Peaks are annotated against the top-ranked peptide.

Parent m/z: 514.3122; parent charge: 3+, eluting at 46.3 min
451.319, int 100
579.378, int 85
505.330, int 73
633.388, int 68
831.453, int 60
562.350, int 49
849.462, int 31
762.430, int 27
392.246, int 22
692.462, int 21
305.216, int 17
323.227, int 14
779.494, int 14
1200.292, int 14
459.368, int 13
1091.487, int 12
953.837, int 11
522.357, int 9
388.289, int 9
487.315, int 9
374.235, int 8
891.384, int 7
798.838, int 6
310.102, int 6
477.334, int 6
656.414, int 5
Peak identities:
y1 +K(tmtpro)	451.319
y2 +Q	579.378
y3 +L	692.462
y4 +S	779.494
b1 +(tmtpro)-S	392.246
b2 +L	505.330
b3 +Q	633.388
b4 +E	762.430
b5 +S	849.462
y2-NH3	562.350
b2-H2O	487.315
b5-H2O	831.453
a2	477.334
cleaved tag	305.216
Assignment: (tmtpro)-SLQESLQK(tmtpro)
Confidence in the match: firm, 99%
Chemical formula: C55[13C]14H119N13[15N]4O21 | Monoisotopic mass: 1539.9118 Da | Error: +2.0 ppm | Intensity explained: 83% | From protein: Rho-associated protein kinase 1 (ROCK1, Q13464) | Species: Homo sapiens | Measured neutral mass: 1539.915 Da | Order taken from the database: none

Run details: Organism: Homo sapiens. Recorded for this sample: run type: fraction series; extract: whole proteome (no phospho-enrichment); tmt channels: vehicle (DMSO) or ALK inhibitor (AL1), monoculture or coculture with fibroblasts, 4 replicates each; fraction: 16. Proteins were cut into peptides with trypsin. Acquired on Q Exactive.